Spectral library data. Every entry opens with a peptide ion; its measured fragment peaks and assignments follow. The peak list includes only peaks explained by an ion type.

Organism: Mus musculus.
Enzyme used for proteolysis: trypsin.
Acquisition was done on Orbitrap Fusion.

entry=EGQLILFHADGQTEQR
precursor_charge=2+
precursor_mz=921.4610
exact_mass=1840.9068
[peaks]
175.119: 0.17 (y1); 297.122: 0.17 (b3-H2O); 303.181: 0.12 (y2); 315.132: 0.39 (b3); 410.208: 0.14 (b4-H2O)
428.216: 0.41 (b4); 521.242: 0.11 (y9 2+); 523.287: 0.16 (b5-H2O); 533.275: 0.11 (y4); 541.303: 0.23 (b5)
654.384: 0.14 (b6); 718.354: 0.49 (y6); 764.402: 0.12 (y13 2+); 833.381: 0.33 (y7); 904.419: 0.55 (y8)
912.459: 0.79 (precursor-H2O 2+); 1041.479: 0.75 (y9); 1188.550: 0.90 (y10); 1301.631: 1.00 (y11); 1414.730: 0.26 (y12)
How sure: 0.99

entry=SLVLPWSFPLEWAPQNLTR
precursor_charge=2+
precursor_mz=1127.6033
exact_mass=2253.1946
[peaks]
201.123: 0.32 (b2); 300.193: 0.55 (b3); 371.171: 0.16 (int(PWS)); 728.406: 0.33 (y6); 799.445: 0.18 (y7)
912.481: 0.14 (b8-H2O); 921.478: 0.33 (y15 2+); 985.530: 0.23 (y8); 1114.562: 0.20 (y9); 1324.706: 1.00 (y11)
1471.750: 0.18 (y12); 1558.800: 0.35 (y13); 1559.826: 0.19 (y13 isotope); 1841.945: 0.58 (y15); 1842.938: 0.78 (y15 isotope)
How sure: 0.99

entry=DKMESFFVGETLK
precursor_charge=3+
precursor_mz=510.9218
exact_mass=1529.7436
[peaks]
129.102: 0.25 (y1-H2O); 130.086: 0.09 (y1-NH3); 147.113: 0.22 (y1); 260.198: 0.10 (y2); 270.109: 0.07 (int(GET-H2O))
288.120: 0.13 (int(GET)); 361.246: 0.10 (y3); 443.195: 0.05 (b7 2+); 504.217: 0.10 (b4); 547.311: 1.00 (y5)
573.238: 0.10 (b5-H2O); 591.248: 0.15 (b5); 646.379: 0.65 (y6); 720.306: 0.12 (b6-H2O); 738.316: 0.35 (b6)
793.449: 0.26 (y7); 867.374: 0.07 (b7-H2O); 885.385: 0.17 (b7)
How sure: 0.99

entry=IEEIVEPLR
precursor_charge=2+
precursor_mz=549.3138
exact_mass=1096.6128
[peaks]
175.119: 0.20 (y1); 215.139: 0.63 (a2); 243.135: 0.61 (b2); 259.093: 0.09 (int(EE)); 368.231: 0.07 (y3-NH3)
372.178: 0.36 (b3); 385.258: 0.33 (y3); 514.298: 0.33 (y4); 613.369: 0.67 (y5); 726.454: 0.41 (y6)
837.486: 0.06 (y7-H2O); 855.495: 1.00 (y7); 984.537: 0.34 (y8)
How sure: 0.99

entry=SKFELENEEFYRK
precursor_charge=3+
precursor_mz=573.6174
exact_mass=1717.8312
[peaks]
147.113: 0.35 (y1); 215.139: 0.19 (int(EL-CO)); 216.134: 0.34 (b2); 243.134: 0.20 (int(EL)); 249.123: 0.18 (int(FE-CO))
277.119: 0.33 (int(FE)); 363.204: 0.16 (b3); 466.278: 0.18 (y3); 613.347: 0.47 (y4); 614.313: 0.31 (y9 2+)
670.308: 0.23 (y10-NH3 2+); 678.828: 0.27 (y10 2+); 742.388: 0.39 (y5); 743.850: 0.18 (y11-NH3 2+); 752.361: 1.00 (y11 2+)
871.428: 0.22 (y6); 985.477: 0.29 (y7); 1114.519: 0.24 (y8); 1227.598: 0.20 (y9)
How sure: 0.99

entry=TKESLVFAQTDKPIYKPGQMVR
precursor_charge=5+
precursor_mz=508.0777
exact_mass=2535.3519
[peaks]
175.119: 0.06 (y1); 191.118: 0.16 (int(FA-CO)); 200.103: 0.06 (int(AQ)); 219.113: 0.09 (int(FA)); 292.166: 0.08 (int(YK))
344.185: 0.30 (y6 2+); 408.233: 0.06 (y7 2+); 446.227: 0.07 (b4); 502.303: 0.07 (int(KPIY)); 531.316: 0.06 (a5)
541.300: 0.13 (b5-H2O); 554.301: 0.12 (y14 3+); 559.310: 0.53 (b5); 577.981: 0.31 (y15 3+); 590.310: 0.12 (y5)
594.833: 0.29 (y10 2+); 627.004: 0.41 (y16 3+); 658.380: 0.22 (b6); 687.363: 1.00 (y6); 716.396: 0.09 (y12 2+)
758.409: 0.08 (y13-NH3 2+); 766.919: 0.25 (y13 2+); 815.457: 0.09 (y7); 822.440: 0.12 (y14-NH3 2+); 830.948: 0.11 (y14 2+)
866.466: 0.10 (y15 2+); 978.521: 0.09 (y8); 1188.657: 0.14 (y10)
How sure: 0.99